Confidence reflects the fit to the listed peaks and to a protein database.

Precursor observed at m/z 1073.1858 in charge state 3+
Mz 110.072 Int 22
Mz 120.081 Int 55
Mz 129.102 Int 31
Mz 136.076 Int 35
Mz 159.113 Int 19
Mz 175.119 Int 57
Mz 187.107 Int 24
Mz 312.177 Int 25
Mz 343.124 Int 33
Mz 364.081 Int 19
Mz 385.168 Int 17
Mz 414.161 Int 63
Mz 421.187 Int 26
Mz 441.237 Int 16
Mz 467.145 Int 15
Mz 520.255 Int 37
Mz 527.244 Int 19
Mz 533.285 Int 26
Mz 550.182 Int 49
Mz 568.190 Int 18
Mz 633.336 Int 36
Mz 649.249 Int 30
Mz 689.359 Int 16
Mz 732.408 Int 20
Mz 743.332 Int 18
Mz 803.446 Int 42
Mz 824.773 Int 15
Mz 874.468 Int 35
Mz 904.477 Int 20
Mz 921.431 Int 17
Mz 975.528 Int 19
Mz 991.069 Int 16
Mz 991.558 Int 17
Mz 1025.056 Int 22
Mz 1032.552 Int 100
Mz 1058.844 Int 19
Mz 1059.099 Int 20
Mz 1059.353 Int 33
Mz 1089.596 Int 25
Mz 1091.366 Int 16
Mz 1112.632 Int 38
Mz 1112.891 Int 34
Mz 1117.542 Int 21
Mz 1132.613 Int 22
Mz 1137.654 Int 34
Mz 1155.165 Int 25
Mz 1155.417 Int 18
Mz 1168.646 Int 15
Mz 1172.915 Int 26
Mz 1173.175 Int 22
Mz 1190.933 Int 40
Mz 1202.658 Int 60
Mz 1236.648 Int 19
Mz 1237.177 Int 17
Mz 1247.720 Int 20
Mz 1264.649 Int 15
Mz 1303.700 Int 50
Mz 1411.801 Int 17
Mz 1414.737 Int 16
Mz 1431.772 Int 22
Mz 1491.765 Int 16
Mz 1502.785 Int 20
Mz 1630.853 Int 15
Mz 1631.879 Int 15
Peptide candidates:
1. SVC[Trioxidation]ETVLM[Oxidation]DFDALVQAQTGLGTAAVIVMDR [high, 85%]
2. anything else [very low, 15%]
Theoretical neutral mass: 3216.5353 Da; Matched intensity: 42%; Bond coverage: 16 of 29; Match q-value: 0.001; Organism: Mus musculus; Stretches of unproven order: S1-V2, C3-E4, V6-V14, G19-L20, T22-A23, M28-D29
Fragment annotation: y10 = 1032.552, y12 = 1202.658, y1 = 175.119, imm F = 120.081, y13 = 1303.700, b5-H2O = 550.182, y7 = 803.446, y4 = 520.255, y5 = 633.336, b6-H2O = 649.249, y3 = 421.187, b2 = 187.107, y14 = 1431.772, y15 = 1502.785, y6 = 732.408, a2 = 159.113, y9 = 975.528, b5 = 568.190, y14-NH3 = 1414.737, b4 = 467.145, y16 = 1630.853

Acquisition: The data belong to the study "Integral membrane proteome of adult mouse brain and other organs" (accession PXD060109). Source organism: Mus musculus. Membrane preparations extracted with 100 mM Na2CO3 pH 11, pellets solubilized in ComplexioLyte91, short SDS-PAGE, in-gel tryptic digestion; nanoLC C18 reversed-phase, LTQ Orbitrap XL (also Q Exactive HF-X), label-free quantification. Recorded for this sample: genotype: wild type; material: heart; extract: integral membrane fraction (carbonate-extracted); time: adult. The digesting enzyme was trypsin.